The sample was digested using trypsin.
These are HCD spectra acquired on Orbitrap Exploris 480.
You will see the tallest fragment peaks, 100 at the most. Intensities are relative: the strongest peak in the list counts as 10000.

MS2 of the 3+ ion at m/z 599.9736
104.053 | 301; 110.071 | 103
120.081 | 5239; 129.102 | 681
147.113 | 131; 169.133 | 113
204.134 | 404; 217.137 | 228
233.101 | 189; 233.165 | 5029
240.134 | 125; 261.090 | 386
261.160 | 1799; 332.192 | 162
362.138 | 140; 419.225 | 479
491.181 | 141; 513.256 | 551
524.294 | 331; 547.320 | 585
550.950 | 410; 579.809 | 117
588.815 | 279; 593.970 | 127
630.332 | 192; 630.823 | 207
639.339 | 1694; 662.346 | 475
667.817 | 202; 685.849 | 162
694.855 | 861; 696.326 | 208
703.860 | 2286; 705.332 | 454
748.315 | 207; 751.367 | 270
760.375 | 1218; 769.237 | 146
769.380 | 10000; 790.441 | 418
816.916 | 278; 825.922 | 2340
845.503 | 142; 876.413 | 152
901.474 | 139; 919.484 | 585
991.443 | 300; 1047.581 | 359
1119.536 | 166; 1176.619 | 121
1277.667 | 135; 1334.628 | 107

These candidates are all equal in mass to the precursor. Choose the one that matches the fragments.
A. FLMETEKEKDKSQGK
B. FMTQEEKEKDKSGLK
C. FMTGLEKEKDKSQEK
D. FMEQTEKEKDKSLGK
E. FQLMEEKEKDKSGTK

A. Matched b and y ions: 18 for A, 2 for B, 2 for C, 3 for D and 3 for E.

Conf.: high, 99%
Labelled peaks: 104.05 = imm M, 120.08 = imm F, 129.10 = y1-H2O, 147.11 = y1, 204.13 = y2, 233.17 = a2, 261.09 = int. ME, 261.16 = b2, 332.19 = y3, 362.14 = int. MET, 419.23 = y4, 491.18 = int. METE, 513.26 = y13³⁺, 524.29 = y9²⁺, 547.32 = y5, 550.95 = y14³⁺, 579.81 = y10-H2O²⁺, 588.82 = y10²⁺, 593.97 = precursor-H2O³⁺, 630.33 = y11-H2O²⁺, 630.82 = y11-NH3²⁺, 639.34 = y11²⁺, 662.35 = y6, 694.86 = y12-H2O²⁺, 703.86 = y12²⁺, 760.38 = y13-H2O²⁺, 769.38 = y13²⁺, 790.44 = y7, 816.92 = y14-H2O²⁺, 825.92 = y14²⁺, 901.47 = y8-H2O, 919.48 = y8, 991.44 = b8-NH3, 1047.58 = y9, 1119.54 = b9-NH3, 1176.62 = y10, 1277.67 = y11